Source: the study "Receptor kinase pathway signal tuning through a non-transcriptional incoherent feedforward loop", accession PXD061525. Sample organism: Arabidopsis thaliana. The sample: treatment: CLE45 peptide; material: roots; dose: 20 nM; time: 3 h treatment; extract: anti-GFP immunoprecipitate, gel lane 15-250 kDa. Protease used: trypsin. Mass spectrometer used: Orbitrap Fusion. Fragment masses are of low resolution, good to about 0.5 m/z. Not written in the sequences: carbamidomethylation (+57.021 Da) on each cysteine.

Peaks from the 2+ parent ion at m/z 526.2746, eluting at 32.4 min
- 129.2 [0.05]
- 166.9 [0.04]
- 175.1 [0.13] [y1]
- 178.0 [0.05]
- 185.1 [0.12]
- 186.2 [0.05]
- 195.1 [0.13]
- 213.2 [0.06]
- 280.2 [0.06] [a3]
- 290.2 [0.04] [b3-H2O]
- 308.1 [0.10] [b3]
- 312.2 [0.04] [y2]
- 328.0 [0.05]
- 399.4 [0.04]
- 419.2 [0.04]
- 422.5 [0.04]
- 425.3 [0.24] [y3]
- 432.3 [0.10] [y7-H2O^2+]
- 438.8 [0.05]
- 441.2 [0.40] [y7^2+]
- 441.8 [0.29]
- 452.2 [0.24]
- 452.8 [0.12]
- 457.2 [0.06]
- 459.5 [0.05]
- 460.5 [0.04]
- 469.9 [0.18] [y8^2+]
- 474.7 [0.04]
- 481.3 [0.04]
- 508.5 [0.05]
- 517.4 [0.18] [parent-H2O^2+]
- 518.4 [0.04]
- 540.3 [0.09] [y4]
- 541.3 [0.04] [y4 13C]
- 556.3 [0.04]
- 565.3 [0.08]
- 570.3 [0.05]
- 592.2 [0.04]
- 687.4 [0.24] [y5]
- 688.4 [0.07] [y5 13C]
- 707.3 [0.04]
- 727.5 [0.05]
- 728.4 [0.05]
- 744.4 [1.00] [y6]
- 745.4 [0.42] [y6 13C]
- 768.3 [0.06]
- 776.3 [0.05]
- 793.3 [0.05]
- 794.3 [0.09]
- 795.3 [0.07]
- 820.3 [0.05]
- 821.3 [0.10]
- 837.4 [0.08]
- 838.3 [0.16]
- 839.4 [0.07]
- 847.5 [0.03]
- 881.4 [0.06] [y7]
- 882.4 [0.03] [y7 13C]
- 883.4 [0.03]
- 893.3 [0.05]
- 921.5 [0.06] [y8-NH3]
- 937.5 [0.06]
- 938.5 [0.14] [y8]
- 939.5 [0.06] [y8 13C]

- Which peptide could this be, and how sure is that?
  IGHGFDLHR
How sure: 99%
Other contenders: none

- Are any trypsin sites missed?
  Missed sites: 0.

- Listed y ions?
  y1, y2, y3, y4, y5, y6, y7 and y8.

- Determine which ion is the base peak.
  It is y6 at m/z 744.4: the last 6 residues (GFDLHR), charge 1+.